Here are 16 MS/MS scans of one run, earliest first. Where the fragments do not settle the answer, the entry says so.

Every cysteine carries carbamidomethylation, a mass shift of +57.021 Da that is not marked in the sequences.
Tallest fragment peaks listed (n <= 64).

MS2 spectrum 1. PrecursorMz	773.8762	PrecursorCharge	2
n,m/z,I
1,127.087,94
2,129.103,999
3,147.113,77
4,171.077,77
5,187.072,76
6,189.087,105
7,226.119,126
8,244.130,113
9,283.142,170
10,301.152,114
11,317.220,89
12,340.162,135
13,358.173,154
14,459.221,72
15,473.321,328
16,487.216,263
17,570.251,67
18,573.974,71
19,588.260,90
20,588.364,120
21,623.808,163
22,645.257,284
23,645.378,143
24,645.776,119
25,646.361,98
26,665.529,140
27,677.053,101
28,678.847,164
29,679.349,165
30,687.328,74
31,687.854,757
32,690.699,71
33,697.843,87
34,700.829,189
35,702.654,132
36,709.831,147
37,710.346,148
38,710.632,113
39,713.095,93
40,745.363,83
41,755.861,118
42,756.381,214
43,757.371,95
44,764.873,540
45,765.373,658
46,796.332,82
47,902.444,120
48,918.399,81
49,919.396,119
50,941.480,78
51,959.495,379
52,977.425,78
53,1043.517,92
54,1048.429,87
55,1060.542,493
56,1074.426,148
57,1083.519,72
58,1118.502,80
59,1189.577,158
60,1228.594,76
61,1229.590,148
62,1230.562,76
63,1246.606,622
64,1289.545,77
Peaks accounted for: 147.11: y1+ +K, 317.22: y3+ +GI, 473.32: y4+ +R, 959.50: y9+, 1060.54: y10+ +T, 1189.58: y11+ +E, 1246.61: y12+ +G, 623.81: y12++, 687.85: y13++ +K, 745.36: y14++ +D, 301.15: b3+ +GDK, 358.17: b4+ +G, 487.22: b5+ +E, 588.26: b6+ +T, 1074.43: b11+, 700.83: b14++ +RGI, 129.10: y1-H2O+, 941.48: y9-H2O+, 1043.52: y10-NH3+, 1228.59: y12-H2O+, 1229.59: y12-NH3+, 678.85: y13-H2O++, 679.35: y13-NH3++, 283.14: b3-H2O+, 340.16: b4-H2O+, 570.25: b6-H2O+, 459.22: a5+, 764.87: parent-H2O++, 765.37: parent-NH3++, 187.07: int. GE, 244.13: int. DK
ID: GDKGETGEQGDRGIK
Probability: 99%

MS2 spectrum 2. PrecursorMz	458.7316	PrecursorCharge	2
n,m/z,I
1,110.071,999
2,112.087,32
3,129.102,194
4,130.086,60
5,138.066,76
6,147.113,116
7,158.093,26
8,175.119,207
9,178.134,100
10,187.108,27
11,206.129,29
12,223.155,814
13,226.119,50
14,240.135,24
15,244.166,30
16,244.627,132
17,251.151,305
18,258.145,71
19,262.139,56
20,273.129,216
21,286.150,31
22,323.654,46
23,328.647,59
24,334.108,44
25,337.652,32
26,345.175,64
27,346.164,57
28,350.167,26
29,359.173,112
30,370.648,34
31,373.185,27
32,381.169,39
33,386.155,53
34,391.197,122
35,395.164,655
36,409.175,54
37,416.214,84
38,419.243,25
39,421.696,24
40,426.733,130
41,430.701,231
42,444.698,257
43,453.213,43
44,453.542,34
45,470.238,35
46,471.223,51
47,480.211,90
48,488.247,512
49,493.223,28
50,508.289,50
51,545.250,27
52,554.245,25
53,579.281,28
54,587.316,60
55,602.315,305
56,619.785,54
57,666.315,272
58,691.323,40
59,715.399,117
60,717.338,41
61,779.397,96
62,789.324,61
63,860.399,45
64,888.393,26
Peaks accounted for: 147.11: y1+ +K, 262.14: y2+ +D, 409.18: y3+ +M[Oxidation], 480.21: y4+ +A, 579.28: y5+ +V, 666.32: y6+ +S, 779.40: y7+ +I, 251.15: b2+ +HI, 508.29: b5+ +SVA, 129.10: y1-H2O+, 130.09: y1-NH3+, 345.18: y3-CH4SO+, 416.21: y4-CH4SO+, 602.32: y6-CH4SO+, 715.40: y7-CH4SO+, 419.24: b4-H2O+, 223.16: a2+, 426.73: parent-CH4SO++, 240.14: int. SVA-H2O, 258.15: int. SVA, 334.11: int. AM[Oxidation]D, 110.07: immonium H
ID: HISVAM[Oxidation]DK
Probability: 99%

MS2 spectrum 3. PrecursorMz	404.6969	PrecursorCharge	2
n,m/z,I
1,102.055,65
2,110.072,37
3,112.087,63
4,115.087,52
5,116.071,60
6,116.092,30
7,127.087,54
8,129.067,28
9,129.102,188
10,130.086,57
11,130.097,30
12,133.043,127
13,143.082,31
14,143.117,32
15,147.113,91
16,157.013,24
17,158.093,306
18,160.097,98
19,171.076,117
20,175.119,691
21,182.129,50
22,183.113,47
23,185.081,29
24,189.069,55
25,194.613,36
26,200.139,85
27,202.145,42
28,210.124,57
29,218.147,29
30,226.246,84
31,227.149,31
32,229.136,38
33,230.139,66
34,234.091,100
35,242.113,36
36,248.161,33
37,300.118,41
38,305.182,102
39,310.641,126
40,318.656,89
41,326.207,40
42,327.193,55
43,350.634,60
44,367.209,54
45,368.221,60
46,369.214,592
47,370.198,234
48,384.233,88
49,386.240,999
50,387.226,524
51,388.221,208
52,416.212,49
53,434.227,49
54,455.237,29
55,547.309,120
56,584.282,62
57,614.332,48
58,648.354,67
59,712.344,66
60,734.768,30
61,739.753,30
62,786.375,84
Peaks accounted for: 147.11: y1+ +K, 248.16: y2+ +T, 305.18: y3+ +G, 434.23: y4+ +E, 547.31: y5+ +L, 648.35: y6+ +T, 129.10: y1-H2O+, 130.09: y1-NH3+, 416.21: y4-H2O+, 133.04: a1+, 234.09: a2+, 102.06: immonium E
ID: CTLEGTK
Probability: 90%

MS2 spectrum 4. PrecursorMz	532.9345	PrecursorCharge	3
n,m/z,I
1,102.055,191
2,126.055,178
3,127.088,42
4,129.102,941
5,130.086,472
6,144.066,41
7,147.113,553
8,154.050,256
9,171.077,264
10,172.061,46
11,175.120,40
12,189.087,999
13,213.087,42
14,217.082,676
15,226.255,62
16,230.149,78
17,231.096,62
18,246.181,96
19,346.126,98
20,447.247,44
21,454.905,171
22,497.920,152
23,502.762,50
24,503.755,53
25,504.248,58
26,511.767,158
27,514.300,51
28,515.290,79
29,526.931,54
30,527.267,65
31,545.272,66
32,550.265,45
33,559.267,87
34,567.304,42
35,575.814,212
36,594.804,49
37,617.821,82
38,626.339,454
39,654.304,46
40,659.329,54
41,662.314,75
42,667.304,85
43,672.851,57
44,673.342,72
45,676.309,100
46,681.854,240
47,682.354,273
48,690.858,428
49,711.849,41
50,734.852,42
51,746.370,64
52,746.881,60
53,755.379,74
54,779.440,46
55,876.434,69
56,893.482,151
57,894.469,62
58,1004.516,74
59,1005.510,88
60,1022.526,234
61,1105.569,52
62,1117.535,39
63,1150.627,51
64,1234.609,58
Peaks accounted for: 147.11: y1+ +K, 246.18: y2+ +V, 779.44: y6+, 893.48: y7+ +N, 447.25: y7++, 1022.53: y8+ +E, 511.77: y8++, 1150.63: y9+ +K, 575.81: y9++, 626.34: y10++ +T, 690.86: y11++ +E, 755.38: y12++ +E, 217.08: b2+ +SE, 346.13: b3+ +E, 676.31: b11++, 129.10: y1-H2O+, 130.09: y1-NH3+, 1004.52: y8-H2O+, 502.76: y8-H2O++, 567.30: y9-NH3++, 617.82: y10-NH3++, 681.85: y11-H2O++, 746.37: y12-H2O++, 667.30: b11-H2O++, 189.09: a2+, 526.93: parent-H2O+++, 213.09: int. ET-H2O, 230.15: int. TK, 231.10: int. ET, 102.06: immonium E, 527.27: parent-H2O+++ isotope, 682.35: y11-H2O++ isotope, 1005.51: y8-H2O+ isotope
ID: SEETKENERFTVK
Probability: 99%

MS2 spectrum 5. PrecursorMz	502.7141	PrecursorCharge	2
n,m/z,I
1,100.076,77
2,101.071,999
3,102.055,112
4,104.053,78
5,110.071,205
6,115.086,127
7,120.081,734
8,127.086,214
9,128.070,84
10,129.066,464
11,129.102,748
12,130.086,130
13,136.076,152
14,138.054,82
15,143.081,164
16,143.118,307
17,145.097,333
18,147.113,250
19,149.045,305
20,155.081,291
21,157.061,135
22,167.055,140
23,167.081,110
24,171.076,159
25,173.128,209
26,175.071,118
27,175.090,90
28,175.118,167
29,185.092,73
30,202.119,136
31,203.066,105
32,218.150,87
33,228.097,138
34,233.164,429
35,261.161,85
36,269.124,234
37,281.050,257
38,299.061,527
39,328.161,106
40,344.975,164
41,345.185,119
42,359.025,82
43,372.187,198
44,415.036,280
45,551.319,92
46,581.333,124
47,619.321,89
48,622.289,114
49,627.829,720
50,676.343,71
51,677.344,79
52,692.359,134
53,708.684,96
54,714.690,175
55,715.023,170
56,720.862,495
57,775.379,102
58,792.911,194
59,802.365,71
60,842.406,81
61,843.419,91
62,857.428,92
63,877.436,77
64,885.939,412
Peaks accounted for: 147.11: y1+ +K, 218.15: y2+ +A, 802.37: y6+, 203.07: b2+ +SD, 129.10: y1-H2O+, 130.09: y1-NH3+, 328.16: y5-H2O++, 175.07: a2+, 102.06: immonium E, 136.08: immonium Y
ID: SDEEYYAK
Probability: 90%

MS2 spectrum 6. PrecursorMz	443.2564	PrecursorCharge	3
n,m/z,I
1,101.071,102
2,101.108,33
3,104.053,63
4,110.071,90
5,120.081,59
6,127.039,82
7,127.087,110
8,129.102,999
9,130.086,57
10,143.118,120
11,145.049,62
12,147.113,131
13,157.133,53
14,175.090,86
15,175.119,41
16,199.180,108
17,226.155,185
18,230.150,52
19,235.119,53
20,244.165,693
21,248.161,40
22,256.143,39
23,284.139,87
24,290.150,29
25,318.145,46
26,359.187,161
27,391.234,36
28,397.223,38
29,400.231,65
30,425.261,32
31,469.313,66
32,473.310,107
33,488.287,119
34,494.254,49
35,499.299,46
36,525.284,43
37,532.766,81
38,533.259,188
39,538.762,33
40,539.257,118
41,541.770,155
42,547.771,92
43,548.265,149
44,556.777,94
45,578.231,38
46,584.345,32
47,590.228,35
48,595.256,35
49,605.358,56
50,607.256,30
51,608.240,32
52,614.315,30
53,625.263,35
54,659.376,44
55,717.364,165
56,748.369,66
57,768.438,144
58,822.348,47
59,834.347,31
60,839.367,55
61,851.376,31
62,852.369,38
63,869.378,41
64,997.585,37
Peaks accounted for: 147.11: y1+ +K, 248.16: y2+ +T, 473.31: y4+ +PK, 997.59: y8+, 499.30: y8++, 614.32: b5+, 129.10: y1-H2O+, 130.09: y1-NH3+, 230.15: y2-H2O+, 584.35: y5-NH3+, 175.09: a2+, 101.07: immonium Q, 101.11: immonium K, 104.05: immonium M
ID: AMKPWIQPKTK
Probability: 90%

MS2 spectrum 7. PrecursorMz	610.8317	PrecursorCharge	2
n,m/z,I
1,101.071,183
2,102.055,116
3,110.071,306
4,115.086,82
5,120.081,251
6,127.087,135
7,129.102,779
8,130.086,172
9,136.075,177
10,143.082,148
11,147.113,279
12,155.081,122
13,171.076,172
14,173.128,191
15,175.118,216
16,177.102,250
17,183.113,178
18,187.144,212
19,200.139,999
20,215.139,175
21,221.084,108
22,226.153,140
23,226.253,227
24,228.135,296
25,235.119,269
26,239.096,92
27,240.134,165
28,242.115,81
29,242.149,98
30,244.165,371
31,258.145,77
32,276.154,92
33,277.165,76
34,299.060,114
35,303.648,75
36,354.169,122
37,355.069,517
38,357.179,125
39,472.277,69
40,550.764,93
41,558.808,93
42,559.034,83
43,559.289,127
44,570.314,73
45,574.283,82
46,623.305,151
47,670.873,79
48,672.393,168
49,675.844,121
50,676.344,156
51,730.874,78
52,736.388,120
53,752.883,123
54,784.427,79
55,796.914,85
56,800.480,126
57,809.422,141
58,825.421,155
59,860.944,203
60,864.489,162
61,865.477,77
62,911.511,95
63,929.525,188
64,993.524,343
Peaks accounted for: 147.11: y1+ +K, 276.15: y2+ +E, 623.31: y5+ +SM[Oxidation]L, 736.39: y6+ +I, 864.49: y7+ +K, 993.52: y8+ +E, 228.14: b2+ +NI, 357.18: b3+ +E, 129.10: y1-H2O+, 130.09: y1-NH3+, 258.15: y2-H2O+, 472.28: y4-CH4SO+, 303.65: y5-NH3++, 672.39: y6-CH4SO+, 929.53: y8-CH4SO+, 200.14: a2+, 102.06: immonium E
ID: NIEKISM[Oxidation]LEK
Probability: 99%

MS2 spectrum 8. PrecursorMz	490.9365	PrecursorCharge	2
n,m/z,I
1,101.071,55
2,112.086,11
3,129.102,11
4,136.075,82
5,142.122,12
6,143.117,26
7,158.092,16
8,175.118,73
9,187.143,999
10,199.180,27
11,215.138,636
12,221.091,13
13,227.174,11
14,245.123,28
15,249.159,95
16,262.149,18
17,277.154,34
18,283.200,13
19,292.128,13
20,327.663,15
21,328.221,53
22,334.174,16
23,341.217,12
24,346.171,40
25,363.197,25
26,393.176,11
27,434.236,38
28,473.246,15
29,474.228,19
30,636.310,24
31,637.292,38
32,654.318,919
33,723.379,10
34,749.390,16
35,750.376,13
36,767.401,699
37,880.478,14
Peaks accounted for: no assignments
ID: not identified
Several fragments fit a peptide of similar m/z: TLIYGATSR/2 at m/z 491.27, with 175.12: y1+, 215.14: b2+, 262.15: y2+, 328.22: b3+, 363.20: y3+, 434.24: y4+, 654.32: y6+, 767.40: y7+

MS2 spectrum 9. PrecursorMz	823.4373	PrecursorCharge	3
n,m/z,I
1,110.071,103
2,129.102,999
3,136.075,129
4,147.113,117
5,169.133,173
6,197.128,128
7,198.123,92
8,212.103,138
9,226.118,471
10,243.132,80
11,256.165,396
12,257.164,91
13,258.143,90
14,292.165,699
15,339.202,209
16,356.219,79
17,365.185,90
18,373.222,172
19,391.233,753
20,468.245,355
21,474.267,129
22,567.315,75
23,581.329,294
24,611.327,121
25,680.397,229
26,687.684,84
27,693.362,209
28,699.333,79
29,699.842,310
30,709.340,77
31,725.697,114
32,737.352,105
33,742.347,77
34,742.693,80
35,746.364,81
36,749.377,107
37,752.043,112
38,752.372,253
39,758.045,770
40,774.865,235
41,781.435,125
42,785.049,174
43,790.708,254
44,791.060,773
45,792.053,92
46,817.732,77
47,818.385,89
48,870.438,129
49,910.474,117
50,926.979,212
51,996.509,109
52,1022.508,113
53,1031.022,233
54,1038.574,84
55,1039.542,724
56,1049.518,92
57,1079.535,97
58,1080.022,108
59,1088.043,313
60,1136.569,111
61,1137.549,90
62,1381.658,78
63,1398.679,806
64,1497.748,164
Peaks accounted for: 147.11: y1+ +K, 365.19: y3+ +SM, 1398.68: y12+, 699.84: y12++, 1497.75: y13+ +V, 749.38: y13++, 870.44: y15++ +EI, 926.98: y16++ +L, 1039.54: y18++ +PQ, 693.36: y18+++, 292.17: b2+ +YK, 391.23: b3+ +V, 129.10: y1-H2O+, 1381.66: y12-NH3+, 1031.02: y18-NH3++, 373.22: b3-H2O+, 339.20: int. PQL, 356.22: int. LEI, 468.25: int. PQLE, 581.33: int. PQLEI, 680.40: int. PQLEIV, 110.07: immonium H, 136.08: immonium Y
ID: YKVPQLEIVPNSAEERLHSMK
Probability: 90%

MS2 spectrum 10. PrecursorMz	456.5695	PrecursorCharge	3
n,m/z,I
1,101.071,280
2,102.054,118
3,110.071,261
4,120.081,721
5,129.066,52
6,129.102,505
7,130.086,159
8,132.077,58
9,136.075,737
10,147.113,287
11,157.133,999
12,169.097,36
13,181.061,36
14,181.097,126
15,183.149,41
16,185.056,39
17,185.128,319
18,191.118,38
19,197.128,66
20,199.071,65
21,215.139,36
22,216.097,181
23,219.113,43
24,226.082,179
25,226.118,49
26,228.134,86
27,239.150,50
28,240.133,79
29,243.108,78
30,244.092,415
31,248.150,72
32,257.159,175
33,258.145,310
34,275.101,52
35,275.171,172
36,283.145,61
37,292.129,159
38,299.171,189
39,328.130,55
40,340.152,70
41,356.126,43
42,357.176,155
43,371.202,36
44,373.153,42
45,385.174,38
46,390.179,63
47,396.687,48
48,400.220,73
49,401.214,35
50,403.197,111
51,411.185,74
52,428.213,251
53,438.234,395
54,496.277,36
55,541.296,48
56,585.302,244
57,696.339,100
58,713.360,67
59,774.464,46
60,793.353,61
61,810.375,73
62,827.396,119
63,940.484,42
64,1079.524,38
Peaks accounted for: 147.11: y1+ +K, 275.17: y2+ +Q, 438.23: y3+ +Y, 585.30: y4+ +F, 713.36: y5+ +Q, 827.40: y6+ +N, 940.48: y7+ +I, 185.13: b2+ +AL, 299.17: b3+ +N, 428.21: b4+ +E, 541.30: b5+ +I, 129.10: y1-H2O+, 130.09: y1-NH3+, 257.16: y2-H2O+, 258.15: y2-NH3+, 696.34: y5-NH3+, 810.38: y6-NH3+, 411.19: b4-NH3+, 157.13: a2+, 400.22: a4+, 216.10: int. NE-CO, 226.08: int. NE-H2O, 228.13: int. LN, 243.11: int. NQ, 244.09: int. NE, 292.13: int. YQ, 357.18: int. LNE, 390.18: int. NQF, 101.07: immonium Q, 102.05: immonium E, 120.08: immonium F, 136.08: immonium Y
ID: ALNEINQFYQK
Probability: 99%

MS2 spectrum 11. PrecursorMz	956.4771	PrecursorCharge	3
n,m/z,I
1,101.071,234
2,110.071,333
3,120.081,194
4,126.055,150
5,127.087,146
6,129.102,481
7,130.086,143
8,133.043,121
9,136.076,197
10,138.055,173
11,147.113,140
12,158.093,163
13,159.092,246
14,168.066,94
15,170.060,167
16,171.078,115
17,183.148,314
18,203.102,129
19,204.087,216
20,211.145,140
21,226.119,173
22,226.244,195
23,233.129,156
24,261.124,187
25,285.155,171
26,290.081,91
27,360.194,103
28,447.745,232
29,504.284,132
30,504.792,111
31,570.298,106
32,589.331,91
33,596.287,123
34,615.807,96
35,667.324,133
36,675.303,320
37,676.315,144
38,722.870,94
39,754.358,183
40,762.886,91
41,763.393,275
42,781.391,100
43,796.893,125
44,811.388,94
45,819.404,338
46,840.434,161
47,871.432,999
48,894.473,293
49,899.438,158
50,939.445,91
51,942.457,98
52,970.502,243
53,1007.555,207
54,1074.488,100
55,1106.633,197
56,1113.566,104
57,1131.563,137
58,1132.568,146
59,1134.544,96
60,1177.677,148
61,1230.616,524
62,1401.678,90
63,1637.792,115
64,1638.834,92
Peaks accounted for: 675.30: y6+, 871.43: y8+ +PV, 970.50: y9+ +V, 1230.62: y11+ +PY, 615.81: y11++, 1401.68: y13+ +GN, 203.10: b2+ +TT, 781.39: b7+, 894.47: b8+ +I, 447.75: b8++, 1007.56: b9+ +I, 504.28: b9++, 1106.63: b10+ +V, 1177.68: b11+ +A, 589.33: b11++, 1637.79: b15+, 819.40: b15++, 763.39: b7-H2O+, 233.13: int. PY-CO, 261.12: int. PY, 290.08: int. CE, 360.19: int. PYV, 101.07: immonium Q, 110.07: immonium H, 120.08: immonium F, 133.04: immonium C(cam), 136.08: immonium Y
ID: TTQANKHIIVACEGNPYVPVHFDASV
Probability: 90%

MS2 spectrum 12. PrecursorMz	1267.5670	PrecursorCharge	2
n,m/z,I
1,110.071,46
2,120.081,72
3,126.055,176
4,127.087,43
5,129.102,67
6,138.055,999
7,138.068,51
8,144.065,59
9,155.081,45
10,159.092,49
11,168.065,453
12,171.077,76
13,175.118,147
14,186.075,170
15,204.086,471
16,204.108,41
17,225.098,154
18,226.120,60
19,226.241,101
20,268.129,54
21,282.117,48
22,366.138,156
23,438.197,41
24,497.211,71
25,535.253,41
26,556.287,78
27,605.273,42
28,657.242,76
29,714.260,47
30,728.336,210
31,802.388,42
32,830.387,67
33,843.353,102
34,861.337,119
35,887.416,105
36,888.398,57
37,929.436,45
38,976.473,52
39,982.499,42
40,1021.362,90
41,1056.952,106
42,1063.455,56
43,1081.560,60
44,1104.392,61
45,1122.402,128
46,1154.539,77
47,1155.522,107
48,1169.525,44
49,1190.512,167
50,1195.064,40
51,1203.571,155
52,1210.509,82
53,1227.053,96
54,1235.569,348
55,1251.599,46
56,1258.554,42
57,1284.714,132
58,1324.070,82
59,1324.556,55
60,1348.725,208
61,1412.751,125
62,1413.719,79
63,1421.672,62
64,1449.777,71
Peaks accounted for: 175.12: y1+ +R, 1155.52: y20++, 225.10: b2+ +SH, 282.12: b3+ +G, 497.21: b5+ +SQ, 657.24: b6+ +C, 714.26: b7+ +G, 861.34: b8+ +F, 1021.36: b9+ +C, 1122.40: b10+ +T, 982.50: y8-CH4SO+, 1348.73: y12-CH4SO+, 1449.78: y13-CH4SO+, 1104.39: b10-H2O+, 1235.57: parent-CH4SO++, 1258.55: parent-H2O++, 110.07: immonium H, 120.08: immonium F
ID: SHGSQCGFCTPGIVM[Oxidation]SM[Oxidation]YTLLR
Probability: 90%

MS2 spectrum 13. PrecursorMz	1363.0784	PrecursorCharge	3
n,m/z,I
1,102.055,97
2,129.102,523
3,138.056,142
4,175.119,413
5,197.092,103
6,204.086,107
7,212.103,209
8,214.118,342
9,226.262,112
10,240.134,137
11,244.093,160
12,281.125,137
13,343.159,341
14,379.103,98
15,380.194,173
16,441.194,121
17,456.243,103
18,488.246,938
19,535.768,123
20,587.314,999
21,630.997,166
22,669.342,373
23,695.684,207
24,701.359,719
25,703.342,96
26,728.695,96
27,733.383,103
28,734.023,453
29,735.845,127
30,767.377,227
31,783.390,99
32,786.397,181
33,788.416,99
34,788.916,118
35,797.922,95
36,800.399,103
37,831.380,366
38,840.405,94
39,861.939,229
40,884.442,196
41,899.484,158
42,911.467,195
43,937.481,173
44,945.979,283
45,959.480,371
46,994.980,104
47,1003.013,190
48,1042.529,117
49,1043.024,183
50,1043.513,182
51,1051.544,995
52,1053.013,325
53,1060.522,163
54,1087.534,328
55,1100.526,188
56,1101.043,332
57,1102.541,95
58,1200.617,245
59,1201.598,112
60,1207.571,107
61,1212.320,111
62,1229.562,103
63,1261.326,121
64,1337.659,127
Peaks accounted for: no assignments
ID: no confident match

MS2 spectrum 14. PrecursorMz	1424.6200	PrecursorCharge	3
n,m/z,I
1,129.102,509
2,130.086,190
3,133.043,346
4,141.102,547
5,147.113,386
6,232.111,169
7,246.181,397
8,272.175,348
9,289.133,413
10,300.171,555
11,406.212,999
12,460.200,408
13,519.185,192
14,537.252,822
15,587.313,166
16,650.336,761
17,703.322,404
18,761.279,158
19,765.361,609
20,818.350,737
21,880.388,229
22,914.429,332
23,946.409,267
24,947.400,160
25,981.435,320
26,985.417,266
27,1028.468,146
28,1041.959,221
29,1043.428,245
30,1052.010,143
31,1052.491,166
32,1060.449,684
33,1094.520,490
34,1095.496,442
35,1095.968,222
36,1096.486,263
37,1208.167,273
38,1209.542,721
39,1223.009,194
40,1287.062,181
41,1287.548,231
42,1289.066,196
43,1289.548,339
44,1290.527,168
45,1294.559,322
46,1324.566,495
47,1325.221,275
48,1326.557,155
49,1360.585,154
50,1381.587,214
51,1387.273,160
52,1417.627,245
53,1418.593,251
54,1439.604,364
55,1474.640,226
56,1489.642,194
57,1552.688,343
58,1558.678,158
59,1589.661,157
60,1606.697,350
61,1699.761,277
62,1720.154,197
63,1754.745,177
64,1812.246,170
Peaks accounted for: 147.11: y1+ +K, 246.18: y2+ +V, 406.21: y3+ +C, 537.25: y4+ +M, 650.34: y5+ +I, 765.36: y6+ +D, 880.39: y7+ +D, 981.44: y8+ +T, 1094.52: y9+ +L, 1209.54: y10+ +D, 1324.57: y11+ +D, 1439.60: y12+ +D, 1552.69: y13+ +L, 1699.76: y14+ +F, 914.43: y15++ +K, 1489.64: y25++, 1606.70: y27++ +PH, 300.17: b2+ +IW, 460.20: b3+ +C, 703.32: b5+ +KD, 818.35: b6+ +D, 946.41: b7+ +Q, 1060.45: b8+ +N, 1294.56: b10+ +PH, 1381.59: b11+ +S, 985.42: b16++, 1041.96: b17++ +I, 1223.01: b20++ +SCD, 1287.06: b21++ +K, 1360.59: b22++ +F, 1474.64: b24++ +LD, 1589.66: b26++ +DD, 129.10: y1-H2O+, 130.09: y1-NH3+, 1043.43: b8-NH3+, 272.18: a2+, 289.13: int. CK, 519.19: int. CKDD, 133.04: immonium C(cam)
ID: IWCKDDQNPHSSNICNISCDKFLDDDLTDDIMCVK
Probability: 99%

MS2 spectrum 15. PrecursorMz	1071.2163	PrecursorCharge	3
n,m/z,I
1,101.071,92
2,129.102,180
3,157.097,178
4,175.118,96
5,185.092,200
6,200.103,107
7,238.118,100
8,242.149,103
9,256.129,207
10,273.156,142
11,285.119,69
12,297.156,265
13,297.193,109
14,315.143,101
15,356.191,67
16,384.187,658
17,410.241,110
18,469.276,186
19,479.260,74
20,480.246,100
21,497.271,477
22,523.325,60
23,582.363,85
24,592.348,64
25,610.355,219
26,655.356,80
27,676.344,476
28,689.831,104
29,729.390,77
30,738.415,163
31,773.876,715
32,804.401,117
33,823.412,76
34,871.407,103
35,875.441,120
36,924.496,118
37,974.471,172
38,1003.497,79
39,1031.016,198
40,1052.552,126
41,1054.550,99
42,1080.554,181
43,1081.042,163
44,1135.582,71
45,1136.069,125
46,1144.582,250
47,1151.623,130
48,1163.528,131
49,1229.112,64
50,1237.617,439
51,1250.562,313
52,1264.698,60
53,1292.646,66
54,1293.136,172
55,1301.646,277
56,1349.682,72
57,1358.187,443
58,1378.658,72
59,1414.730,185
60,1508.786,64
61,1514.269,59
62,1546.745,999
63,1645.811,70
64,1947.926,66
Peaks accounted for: 175.12: y1+ +R, 676.34: y6+, 804.40: y7+ +Q, 875.44: y8+ +A, 1003.50: y9+ +Q, 1163.53: y10+ +C, 1250.56: y11+ +S, 1378.66: y12+ +K, 689.83: y12++, 1546.75: y14+ +PA, 773.88: y14++, 1645.81: y15+ +V, 823.41: y15++, 1947.93: y18+ +SNT, 974.47: y18++, 1031.02: y19++ +L, 1080.55: y20++ +V, 1144.58: y21++ +Q, 1237.62: y22++ +W, 1301.65: y23++ +Q, 1358.19: y24++ +L, 1414.73: y25++ +I, 1514.27: y27++ +AQ, 185.09: b2+ +SP, 256.13: b3+ +A, 384.19: b4+ +Q, 497.27: b5+ +I, 610.36: b6+ +L, 738.42: b7+ +Q, 924.50: b8+ +W, 1052.55: b9+ +Q, 1151.62: b10+ +V, 1264.70: b11+ +L, 1135.58: y21-H2O++, 1136.07: y21-NH3++, 1229.11: y22-NH3++, 1292.65: y23-H2O++, 1293.14: y23-NH3++, 1349.68: y24-NH3++, 238.12: b3-H2O+, 479.26: b5-H2O+, 480.25: b5-NH3+, 592.35: b6-H2O+, 157.10: a2+, 356.19: a4+, 469.28: a5+, 582.36: a6+, 200.10: int. AQ, 242.15: int. QI, 297.16: int. PAQ, 297.19: int. PAK, 315.14: int. QW, 410.24: int. PAQI, 523.33: int. PAQIL, 101.07: immonium Q
ID: SPAQILQWQVLSNTVPAKSCQAQPTTMAR
Probability: 99%

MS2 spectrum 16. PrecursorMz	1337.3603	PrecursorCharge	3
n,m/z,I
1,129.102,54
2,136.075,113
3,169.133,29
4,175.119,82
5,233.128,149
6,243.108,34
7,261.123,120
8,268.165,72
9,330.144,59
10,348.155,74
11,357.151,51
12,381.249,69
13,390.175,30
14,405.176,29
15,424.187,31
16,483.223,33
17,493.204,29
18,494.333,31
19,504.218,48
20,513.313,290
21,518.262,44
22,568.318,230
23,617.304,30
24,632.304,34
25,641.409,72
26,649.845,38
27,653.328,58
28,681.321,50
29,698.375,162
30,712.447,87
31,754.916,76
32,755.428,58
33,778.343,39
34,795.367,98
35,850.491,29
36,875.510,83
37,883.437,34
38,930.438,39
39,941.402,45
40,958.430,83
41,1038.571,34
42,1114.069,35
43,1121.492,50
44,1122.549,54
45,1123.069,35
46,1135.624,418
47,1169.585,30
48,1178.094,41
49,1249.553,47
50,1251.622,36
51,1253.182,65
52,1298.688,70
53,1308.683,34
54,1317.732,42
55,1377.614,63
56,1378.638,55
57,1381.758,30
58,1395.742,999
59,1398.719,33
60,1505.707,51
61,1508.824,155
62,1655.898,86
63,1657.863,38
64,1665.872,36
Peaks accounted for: 175.12: y1+ +R, 513.31: y5+, 641.41: y6+ +K, 712.45: y7+ +A, 875.51: y8+ +Y, 1038.57: y9+ +Y, 1135.62: y10+ +P, 568.32: y10++, 1298.69: y11+ +Y, 649.85: y11++, 1395.74: y12+ +P, 698.38: y12++, 1508.82: y13+ +L, 754.92: y13++, 1655.90: y14+ +F, 1253.18: y22++, 261.12: b2+ +YP, 348.16: b3+ +S, 681.32: b6+ +YGL, 795.37: b7+ +N, 958.43: b8+ +Y, 1121.49: b9+ +Y, 1249.55: b10+ +Q, 1377.61: b11+ +Q, 1505.71: b12+ +K, 1114.07: b19++, 1178.09: b20++ +Q, 1251.62: b21++ +F, 330.14: b3-H2O+, 493.20: b4-H2O+, 778.34: b7-NH3+, 941.40: b8-NH3+, 1169.59: b20-NH3++, 233.13: a2+, 653.33: a6+, 930.44: a8+, 243.11: int. NQ, 268.17: int. PVA, 357.15: int. NNQ, 381.25: int. PVAL, 390.18: int. NQF, 405.18: int. PSYG, 424.19: int. YPY, 494.33: int. PVALI, 504.22: int. NNQF, 518.26: int. PSYGL, 632.30: int. PSYGLN, 136.08: immonium Y
ID: YPSYGLNYYQQKPVALINNQFLPYPYYAKPAAVR
Probability: 98%

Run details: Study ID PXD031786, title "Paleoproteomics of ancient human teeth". The sample analysed here came from Homo sapiens. The sample: material: ancient tooth. Protease: trypsin. Mass spectrometer used: Orbitrap Exploris 480.